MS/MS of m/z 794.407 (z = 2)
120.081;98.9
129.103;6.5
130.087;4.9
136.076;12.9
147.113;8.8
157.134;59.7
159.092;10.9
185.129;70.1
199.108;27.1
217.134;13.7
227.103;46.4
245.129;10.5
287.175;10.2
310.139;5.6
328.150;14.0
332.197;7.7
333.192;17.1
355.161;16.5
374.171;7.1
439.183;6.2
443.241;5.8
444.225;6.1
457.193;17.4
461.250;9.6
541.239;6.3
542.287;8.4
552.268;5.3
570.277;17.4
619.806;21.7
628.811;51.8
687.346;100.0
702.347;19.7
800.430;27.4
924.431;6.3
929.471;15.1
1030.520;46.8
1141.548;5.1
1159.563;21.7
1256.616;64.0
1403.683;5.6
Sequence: AIFPETELPEQWK 99%
PTMs: none; Bond coverage: 10 of 12; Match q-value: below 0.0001; Protein: Ferredoxin (MXAN_3051, Q1D7W4); Protein positions: 54-66; Protein's organism: Myxococcus xanthus; Stretches of unproven order: A1-I2, P9-E10
Explained peaks:
120.081  imm. F
129.103  y_1-H2O+
130.087  y_1-NH3+
147.113  y_1+
157.134  a_2+
159.092  imm. W
185.129  b_2+
199.108  internal PE-CO
217.134  internal FP-CO
227.103  internal PE
245.129  internal FP
310.139  internal PET-H2O
328.150  internal PET
332.197  b_3+
333.192  y_2+
355.161  internal PEQ
374.171  internal FPE
443.241  y_3-H2O+
444.225  y_3-NH3+
457.193  internal PETE
461.250  y_3+
541.239  internal PEQW
570.277  internal PETEL
619.806  y_10-H2O++
628.811  y_10++
687.346  y_5+
702.347  y_11++
800.430  y_6+
929.471  y_7+
1030.520  y_8+
1141.548  y_9-H2O+
1159.563  y_9+
1256.616  y_10+
1403.683  y_11+

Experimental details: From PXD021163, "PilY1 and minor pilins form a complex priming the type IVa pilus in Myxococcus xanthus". Species of origin: Myxococcus xanthus DK 1622. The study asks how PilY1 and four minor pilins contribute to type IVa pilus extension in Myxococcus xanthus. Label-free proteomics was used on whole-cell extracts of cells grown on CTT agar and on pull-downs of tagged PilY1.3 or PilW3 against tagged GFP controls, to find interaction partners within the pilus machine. Conditions of this sample: strain: DK1622 derivative. The protein sample was treated with trypsin for digestion. MS instrument: Q Exactive.